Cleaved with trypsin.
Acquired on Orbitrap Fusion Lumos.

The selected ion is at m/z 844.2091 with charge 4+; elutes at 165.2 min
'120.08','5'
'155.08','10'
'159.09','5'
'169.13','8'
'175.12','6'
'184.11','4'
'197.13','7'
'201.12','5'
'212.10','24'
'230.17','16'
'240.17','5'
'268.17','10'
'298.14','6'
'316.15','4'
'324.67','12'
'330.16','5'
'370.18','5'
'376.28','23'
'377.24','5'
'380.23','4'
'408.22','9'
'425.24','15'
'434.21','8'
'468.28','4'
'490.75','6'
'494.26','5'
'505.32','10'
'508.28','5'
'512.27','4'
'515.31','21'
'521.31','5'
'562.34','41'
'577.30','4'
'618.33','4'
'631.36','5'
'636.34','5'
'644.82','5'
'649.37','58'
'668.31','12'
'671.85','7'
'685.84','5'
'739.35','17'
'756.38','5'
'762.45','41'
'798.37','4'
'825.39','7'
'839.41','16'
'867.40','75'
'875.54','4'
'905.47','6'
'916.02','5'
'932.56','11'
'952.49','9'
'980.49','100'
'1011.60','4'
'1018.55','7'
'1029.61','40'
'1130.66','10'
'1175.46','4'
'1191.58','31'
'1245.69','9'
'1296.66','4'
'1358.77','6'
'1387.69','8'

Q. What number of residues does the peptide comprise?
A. It contains 27 residues.

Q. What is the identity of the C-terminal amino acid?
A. Lysine, i.e. K.

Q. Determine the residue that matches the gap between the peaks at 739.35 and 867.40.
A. The residue mass of glutamine (Q) is 128.06, which matches the gap of 128.05.

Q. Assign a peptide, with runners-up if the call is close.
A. (+229.16)-FMC(+57.02)AQLPNPVLDSISIIDTPGILSGEK(+229.16), probability 99%

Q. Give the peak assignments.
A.
120.08  imm F
155.08  internal PG
169.13  internal PV-CO
184.11  internal PN-CO
197.13  internal PV
201.12  internal SI
212.10  internal PN
230.17  intact tag
268.17  internal PGI
298.14  internal LDS-H2O
316.15  internal LDS
330.16  internal IDT
376.28  y1
377.24  b1
408.22  internal PNPV
425.24  internal PVLD
468.28  internal PGILS
505.32  y2
508.28  b2
512.27  internal PVLDS
515.31  y8++
521.31  internal PNPVL
562.34  y3
631.36  y4-H2O
636.34  internal PNPVLD
649.37  y4
668.31  b3
739.35  b4
762.45  y5
839.41  a5
867.40  b5
875.54  y6
932.56  y7
952.49  a6
980.49  b6
1011.60  y8-H2O
1029.61  y8
1130.66  y9
1191.58  b8
1245.69  y10
1358.77  y11
1387.69  b10

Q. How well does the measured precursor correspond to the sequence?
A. Calculation gives m/z 844.2092, hence an error of -0.2 ppm.